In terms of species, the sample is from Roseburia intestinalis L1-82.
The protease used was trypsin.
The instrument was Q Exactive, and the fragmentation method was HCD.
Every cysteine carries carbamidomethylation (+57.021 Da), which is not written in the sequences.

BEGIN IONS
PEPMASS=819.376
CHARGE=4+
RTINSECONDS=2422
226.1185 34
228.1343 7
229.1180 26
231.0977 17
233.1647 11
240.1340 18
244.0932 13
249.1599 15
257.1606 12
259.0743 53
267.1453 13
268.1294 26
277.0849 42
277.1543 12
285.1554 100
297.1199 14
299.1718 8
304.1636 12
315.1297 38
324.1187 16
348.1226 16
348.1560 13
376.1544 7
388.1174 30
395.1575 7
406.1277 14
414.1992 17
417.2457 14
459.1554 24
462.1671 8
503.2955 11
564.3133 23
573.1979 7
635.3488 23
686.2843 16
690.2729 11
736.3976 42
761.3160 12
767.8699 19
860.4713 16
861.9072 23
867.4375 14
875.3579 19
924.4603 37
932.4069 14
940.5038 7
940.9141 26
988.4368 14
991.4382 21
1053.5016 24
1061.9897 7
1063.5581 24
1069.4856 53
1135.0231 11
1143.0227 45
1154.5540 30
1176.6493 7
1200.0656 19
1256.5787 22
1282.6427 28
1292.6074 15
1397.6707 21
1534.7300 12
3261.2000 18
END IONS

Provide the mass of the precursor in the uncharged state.
It comes to 3273.475 Da, via (m/z − 1.00728) × 4.

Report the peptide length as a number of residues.
29 residues long.

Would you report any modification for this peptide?
Yes. Present: oxidation on M5.

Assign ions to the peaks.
{"304.1636": "y2", "417.2457": "y3", "564.3133": "y4", "635.3488": "y5", "736.3976": "y6", "867.4375": "y7", "924.4603": "y8", "1053.5016": "y9", "1154.5540": "y10", "1282.6427": "y11", "1397.6707": "y12", "1534.7300": "y13", "767.8699": "y13(2+)", "861.9072": "y15(2+)", "285.1554": "b3", "414.1992": "b4", "690.2729": "b6", "761.3160": "b7", "875.3579": "b8", "988.4368": "b9", "1135.0231": "y20-18(2+)", "267.1453": "b3-18", "268.1294": "b3-17", "257.1606": "a3", "228.1343": "int NL", "229.1180": "int VE", "231.0977": "int TE", "259.0743": "int EM[Oxidation]-18", "277.0849": "int EM[Oxidation]", "297.1199": "int EAN-18", "299.1718": "int ANL", "315.1297": "int EAN", "348.1226": "int M[Oxidation]EA", "376.1544": "int VEM[Oxidation]", "388.1174": "int EM[Oxidation]E-18", "406.1277": "int EM[Oxidation]E", "462.1671": "int M[Oxidation]EAN"}

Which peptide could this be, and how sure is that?
1) NAVEM[Oxidation]EANLFGVTCSTHDKTEGMTAFLER | 99%